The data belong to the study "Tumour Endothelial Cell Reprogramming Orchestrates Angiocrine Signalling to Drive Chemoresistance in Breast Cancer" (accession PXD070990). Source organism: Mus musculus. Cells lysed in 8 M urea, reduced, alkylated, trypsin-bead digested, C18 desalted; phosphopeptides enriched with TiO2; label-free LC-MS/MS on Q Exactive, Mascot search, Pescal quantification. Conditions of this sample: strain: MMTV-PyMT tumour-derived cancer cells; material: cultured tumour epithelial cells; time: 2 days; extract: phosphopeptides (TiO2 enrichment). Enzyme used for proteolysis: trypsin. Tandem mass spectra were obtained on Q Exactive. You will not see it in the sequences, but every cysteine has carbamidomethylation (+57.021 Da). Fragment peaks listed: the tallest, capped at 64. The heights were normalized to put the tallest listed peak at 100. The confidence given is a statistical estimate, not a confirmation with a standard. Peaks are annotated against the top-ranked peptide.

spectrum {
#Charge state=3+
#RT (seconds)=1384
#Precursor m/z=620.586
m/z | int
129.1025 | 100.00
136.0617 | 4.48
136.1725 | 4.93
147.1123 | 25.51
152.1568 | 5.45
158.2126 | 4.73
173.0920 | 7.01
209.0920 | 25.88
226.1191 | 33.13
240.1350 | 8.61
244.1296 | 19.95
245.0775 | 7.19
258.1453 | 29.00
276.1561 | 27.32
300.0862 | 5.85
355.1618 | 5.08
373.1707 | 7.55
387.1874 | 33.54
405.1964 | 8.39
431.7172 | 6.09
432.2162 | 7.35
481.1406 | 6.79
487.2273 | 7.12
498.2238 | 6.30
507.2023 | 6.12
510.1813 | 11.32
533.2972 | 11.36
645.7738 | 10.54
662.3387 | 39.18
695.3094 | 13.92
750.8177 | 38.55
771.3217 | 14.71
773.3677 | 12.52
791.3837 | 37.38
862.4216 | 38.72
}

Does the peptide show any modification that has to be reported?
Yes. Present: phosphorylation on S5.

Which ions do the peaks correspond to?
* 147.11 = y(1)
* 276.16 = y(2)
* 405.20 = y(3)
* 533.30 = y(4)
* 662.34 = y(5)
* 791.38 = y(6)
* 862.42 = y(7)
* 431.72 = y(7)^2
* 244.13 = b(2)
* 373.17 = b(3)
* 129.10 = y(1)-H2O
* 258.15 = y(2)-H2O
* 387.19 = y(3)-H2O
* 773.37 = y(6)-H2O
* 487.23 = y(8)-H2O^2
* 645.77 = y(11)-H3PO4^2
* 695.31 = y(12)-H3PO4^2
* 226.12 = b(2)-H2O
* 355.16 = b(3)-H2O
* 771.32 = b(7)-H3PO4
* 245.08 = int. DE

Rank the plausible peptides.
DKEVS(ph)DDEAEEKEEK
Conf.: 99%

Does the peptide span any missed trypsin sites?
2 altogether: after K2 and K12.

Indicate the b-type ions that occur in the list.
b2 and b3.